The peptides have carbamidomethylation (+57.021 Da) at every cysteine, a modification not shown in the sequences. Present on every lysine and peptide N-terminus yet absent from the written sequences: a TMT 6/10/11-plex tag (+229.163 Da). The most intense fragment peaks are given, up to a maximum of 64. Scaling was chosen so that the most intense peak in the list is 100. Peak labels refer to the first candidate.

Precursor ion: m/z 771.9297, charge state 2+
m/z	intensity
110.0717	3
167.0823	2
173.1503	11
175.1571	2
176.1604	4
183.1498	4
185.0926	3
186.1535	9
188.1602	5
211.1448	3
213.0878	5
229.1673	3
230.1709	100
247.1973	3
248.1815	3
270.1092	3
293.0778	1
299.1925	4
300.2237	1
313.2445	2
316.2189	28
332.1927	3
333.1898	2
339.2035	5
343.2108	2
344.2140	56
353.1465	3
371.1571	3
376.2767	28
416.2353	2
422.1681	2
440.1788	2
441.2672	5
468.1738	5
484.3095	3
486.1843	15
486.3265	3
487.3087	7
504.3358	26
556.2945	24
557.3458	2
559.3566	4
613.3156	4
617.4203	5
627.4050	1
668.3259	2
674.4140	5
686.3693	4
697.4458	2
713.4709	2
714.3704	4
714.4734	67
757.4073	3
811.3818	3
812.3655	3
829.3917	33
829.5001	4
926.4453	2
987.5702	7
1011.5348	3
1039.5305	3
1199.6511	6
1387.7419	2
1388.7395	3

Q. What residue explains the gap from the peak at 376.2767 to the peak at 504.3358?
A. The match is glutamine (Q): gap 128.0591, residue mass 128.0586.

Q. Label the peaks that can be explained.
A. y1 +K 376.2767, y2 +Q 504.3358, y3 +I 617.4203, y4 +P 714.4734, y5 +D 829.5001, y7 +GT 987.5702, y9 +PN[Deamidated] 1199.6511, b1 +N 344.2140, b2 +P 441.2672, b3 +N[Deamidated] 556.2945, b4 +G 613.3156, b5 +T 714.3704, b6 +D 829.3917, b7 +P 926.4453, b8 +I 1039.5305, y2-H2O 486.3265, y2-NH3 487.3087, y4-NH3 697.4458, b6-H2O 811.3818, b6-NH3 812.3655, a1 316.2189, a5 686.3693, a8 1011.5348, internal-PI-CO 183.1498, internal-PN[Deamidated]-CO 185.0926, internal-PI 211.1448, internal-PN[Deamidated] 213.0878, internal-PN[Deamidated]G 270.1092, internal-PIQ 339.2035, internal-PN[Deamidated]GT 371.1571, internal-PN[Deamidated]GTD 486.1843, tag ion 230.1709

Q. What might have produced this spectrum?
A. {"NPN[Deamidated]GTDPIQK": "very high, 99%"}